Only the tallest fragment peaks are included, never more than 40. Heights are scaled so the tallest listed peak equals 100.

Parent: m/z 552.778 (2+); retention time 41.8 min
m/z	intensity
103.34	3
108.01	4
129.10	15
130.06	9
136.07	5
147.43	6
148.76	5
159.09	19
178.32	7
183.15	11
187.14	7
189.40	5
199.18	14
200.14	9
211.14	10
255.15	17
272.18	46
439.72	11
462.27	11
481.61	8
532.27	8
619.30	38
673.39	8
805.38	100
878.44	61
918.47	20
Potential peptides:
1) WLWSEVER, probability 0.99
PTMs: none
Monoisotopic mass: 1103.5400 Da
Explained intensity: 50%
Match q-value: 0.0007
Observed mass: 1103.541 Da
Order not fixed by the main ion series: E5-R8
Annotated peaks: 805.38 = y6 | 272.18 = a2 | 619.30 = y5 | 918.47 = y7 | 159.09 = immonium W | 532.27 = y4

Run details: The origin of the sample is Homo sapiens. Recorded for this sample: strain: HEK293T; material: cell lysate immunoprecipitate; genotype: Flag-DCLK1 overexpression; extract: co-immunoprecipitation. Proteins were subjected to digestion with trypsin. Mass spectrometer Q Exactive Plus, fragmentation HCD.